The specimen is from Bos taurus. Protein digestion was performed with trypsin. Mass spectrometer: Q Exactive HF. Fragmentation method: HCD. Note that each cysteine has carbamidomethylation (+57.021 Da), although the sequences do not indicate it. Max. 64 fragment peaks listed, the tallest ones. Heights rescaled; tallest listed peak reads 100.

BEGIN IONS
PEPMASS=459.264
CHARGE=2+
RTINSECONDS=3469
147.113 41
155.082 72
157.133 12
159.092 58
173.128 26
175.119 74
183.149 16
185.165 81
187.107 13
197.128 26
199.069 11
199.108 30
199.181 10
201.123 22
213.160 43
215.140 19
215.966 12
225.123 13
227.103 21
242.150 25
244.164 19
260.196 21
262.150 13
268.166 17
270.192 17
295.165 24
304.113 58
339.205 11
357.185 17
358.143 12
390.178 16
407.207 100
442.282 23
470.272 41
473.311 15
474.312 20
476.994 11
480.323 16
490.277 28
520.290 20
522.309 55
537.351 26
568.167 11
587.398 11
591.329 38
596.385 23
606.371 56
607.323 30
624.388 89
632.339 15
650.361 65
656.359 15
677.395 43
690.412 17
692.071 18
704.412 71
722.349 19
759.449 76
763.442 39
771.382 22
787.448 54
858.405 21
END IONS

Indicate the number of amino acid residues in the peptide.
8 amino acid residues.

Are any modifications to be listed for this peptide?
The answer is no.

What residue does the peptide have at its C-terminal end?
Arginine (R)

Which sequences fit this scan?
GPLQFLSR
Match probability: 98%

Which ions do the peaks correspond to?
155.082 = b2 | 175.119 = y1 | 262.150 = y2 | 268.166 = b3 | 522.309 = y4 | 650.361 = y5 | 763.442 = y6

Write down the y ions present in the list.
y1, y2, y4, y5 and y6.

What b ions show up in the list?
b2 and b3.